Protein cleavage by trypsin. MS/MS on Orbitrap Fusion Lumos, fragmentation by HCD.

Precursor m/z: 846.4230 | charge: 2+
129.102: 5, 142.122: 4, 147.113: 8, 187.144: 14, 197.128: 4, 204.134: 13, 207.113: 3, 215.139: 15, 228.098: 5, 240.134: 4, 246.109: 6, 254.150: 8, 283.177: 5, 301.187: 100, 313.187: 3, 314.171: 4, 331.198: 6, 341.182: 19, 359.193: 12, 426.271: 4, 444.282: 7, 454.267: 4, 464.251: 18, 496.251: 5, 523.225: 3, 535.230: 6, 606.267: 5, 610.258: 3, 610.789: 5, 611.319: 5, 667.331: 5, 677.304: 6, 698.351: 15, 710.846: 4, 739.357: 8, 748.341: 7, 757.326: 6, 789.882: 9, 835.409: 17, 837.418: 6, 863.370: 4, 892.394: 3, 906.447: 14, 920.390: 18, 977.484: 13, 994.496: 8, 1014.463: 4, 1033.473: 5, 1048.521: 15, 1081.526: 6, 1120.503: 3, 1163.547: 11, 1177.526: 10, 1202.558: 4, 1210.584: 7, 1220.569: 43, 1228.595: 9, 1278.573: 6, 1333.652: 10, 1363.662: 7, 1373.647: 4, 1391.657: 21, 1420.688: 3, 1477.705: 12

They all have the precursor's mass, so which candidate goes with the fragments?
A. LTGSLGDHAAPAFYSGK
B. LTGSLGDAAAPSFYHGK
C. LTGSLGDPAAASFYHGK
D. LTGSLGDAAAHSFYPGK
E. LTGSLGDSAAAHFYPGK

D fits best. Totals of matched b and y ions: 15 for A, 18 for B, 15 for C, 26 for D and 21 for E.

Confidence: secure
Peak labels: y1 at 147.11, y2 at 204.13, y3 at 301.19, y4 at 464.25, y5 at 611.32, y6 at 698.35, y7 at 835.41, y8 at 906.45, y9 at 977.48, y10 at 1048.52, y11 at 1163.55, y12 at 1220.57, y12++ at 610.79, y13 at 1333.65, y13++ at 667.33, y14 at 1420.69, y14++ at 710.85, y15 at 1477.71, y15++ at 739.36, y16++ at 789.88, b2 at 215.14, b4 at 359.19, b11 at 994.50, b12 at 1081.53, b13 at 1228.60, b14 at 1391.66, y1-H2O at 129.10, y3-H2O at 283.18, y12-H2O at 1202.56, b2-H2O at 197.13, b3-H2O at 254.15, b4-H2O at 341.18, b5-H2O at 454.27, b13-H2O at 1210.58, b14-H2O at 1373.65, a2 at 187.14, a4 at 331.20, a14 at 1363.66, parent-H2O++ at 837.42, internal TGS-H2O at 228.10, internal TGS at 246.11, internal HSFY at 535.23